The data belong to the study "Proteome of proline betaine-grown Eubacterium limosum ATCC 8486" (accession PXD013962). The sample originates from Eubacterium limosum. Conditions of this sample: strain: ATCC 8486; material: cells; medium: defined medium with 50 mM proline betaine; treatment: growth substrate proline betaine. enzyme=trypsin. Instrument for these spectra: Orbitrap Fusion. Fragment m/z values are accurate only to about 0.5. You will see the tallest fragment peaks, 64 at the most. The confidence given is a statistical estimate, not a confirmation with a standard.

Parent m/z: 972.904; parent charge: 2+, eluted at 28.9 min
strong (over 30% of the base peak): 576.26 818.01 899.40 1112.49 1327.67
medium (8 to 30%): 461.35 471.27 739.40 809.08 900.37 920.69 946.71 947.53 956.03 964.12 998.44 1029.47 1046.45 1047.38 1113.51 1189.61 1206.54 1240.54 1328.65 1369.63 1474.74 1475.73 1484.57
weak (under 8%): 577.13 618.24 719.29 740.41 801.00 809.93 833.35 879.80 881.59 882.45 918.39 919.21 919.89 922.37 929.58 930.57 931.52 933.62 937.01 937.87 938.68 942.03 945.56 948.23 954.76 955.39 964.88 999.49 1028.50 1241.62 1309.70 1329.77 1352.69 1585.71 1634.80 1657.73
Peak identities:
  461.35 y4
  576.26 y5 +D
  739.40 y6 +Y
  899.40 y7 +C[Carbamidomethyl]
  998.44 y8 +V
  1112.49 y9 +N
  1240.54 y10 +Q
  1327.67 y11 +S
  1474.74 y12 +F
  1634.80 y13 +C[Carbamidomethyl]
  818.01 y13^2
  471.27 b3 +YFC[Carbamidomethyl]
  618.24 b4 +F
  833.35 b6 +SQ
  1046.45 b8 +NV
  1206.54 b9 +C[Carbamidomethyl]
  1369.63 b10 +Y
  1484.57 b11 +D
  1585.71 b12 +T
  1309.70 y11-18
  809.08 y13-18^2
  1028.50 b8-18
  1029.47 b8-17
  1352.69 b10-17
  964.12 precursor-18^2
  577.13 y5 isotope
  740.41 y6 isotope
  900.37 y7 isotope
  999.49 y8 isotope
  1047.38 b8 isotope
  1113.51 y9 isotope
  1241.62 y10 isotope
  1328.65 y11 isotope
  1475.73 y12 isotope
Suggested sequence: YFC[Carbamidomethyl]FSQNVC[Carbamidomethyl]YDTANR
Reliability: 0.99
PTMs: carbamidomethylation on C3 and carbamidomethylation on C9
Calculated monoisotopic mass: 1943.7931 Da
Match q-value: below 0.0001
Source protein: Lipid II isoglutaminyl synthase (glutamine-hydrolyzing) subunit MurT (murT, A0AAC9W4L2)
Location: 381-395
Precursor neutral mass: 1943.793 Da